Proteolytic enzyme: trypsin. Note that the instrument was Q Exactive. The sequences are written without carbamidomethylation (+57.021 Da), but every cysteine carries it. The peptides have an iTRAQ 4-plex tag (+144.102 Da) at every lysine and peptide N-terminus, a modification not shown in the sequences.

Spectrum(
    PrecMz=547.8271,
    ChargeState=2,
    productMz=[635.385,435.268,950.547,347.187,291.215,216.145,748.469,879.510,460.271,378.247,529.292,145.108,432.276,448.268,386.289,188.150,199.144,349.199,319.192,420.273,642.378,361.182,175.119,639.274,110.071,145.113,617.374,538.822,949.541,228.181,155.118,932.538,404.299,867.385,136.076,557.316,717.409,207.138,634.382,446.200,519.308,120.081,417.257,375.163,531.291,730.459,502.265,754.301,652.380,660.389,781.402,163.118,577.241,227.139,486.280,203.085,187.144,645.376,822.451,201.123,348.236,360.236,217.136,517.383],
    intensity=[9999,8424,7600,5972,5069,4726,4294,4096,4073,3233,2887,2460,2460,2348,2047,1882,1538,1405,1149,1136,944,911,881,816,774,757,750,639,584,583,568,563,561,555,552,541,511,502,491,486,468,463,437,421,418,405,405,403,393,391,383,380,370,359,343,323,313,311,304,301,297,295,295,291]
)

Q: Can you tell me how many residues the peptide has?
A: The peptide is 8 residues long.

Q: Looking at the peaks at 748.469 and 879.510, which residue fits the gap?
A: Delta = 131.041; match: methionine (M) (residue mass 131.040).

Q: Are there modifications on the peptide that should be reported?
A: No, there is none to report.

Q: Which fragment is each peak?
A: {"291.215": "y1 +K", "378.247": "y2 +S", "435.268": "y3 +G", "635.385": "y5 +SL", "748.469": "y6 +L", "879.510": "y7 +M", "216.145": "b1 +A", "347.187": "b2 +M", "460.271": "b3 +L", "660.389": "b5 +SL", "717.409": "b6 +G", "360.236": "y2-H2O", "417.257": "y3-H2O", "617.374": "y5-H2O", "730.459": "y6-H2O", "529.292": "b4-H2O", "642.378": "b5-H2O", "188.150": "a1", "319.192": "a2", "432.276": "a3", "538.822": "prec-H2O^2", "201.123": "int LS", "145.108": "tag ion"}

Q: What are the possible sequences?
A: AMLSLGSK
Chance of being right: 99%
Competing matches: none

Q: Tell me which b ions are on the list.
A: b1, b2, b3, b5 and b6.

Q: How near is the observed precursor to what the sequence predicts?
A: The error is -1.1 ppm relative to the theoretical m/z of 547.8277.

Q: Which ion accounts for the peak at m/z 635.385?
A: m/z 635.385 is assigned as y5, that is, the last 5 residues (SLGSK), charge 1+.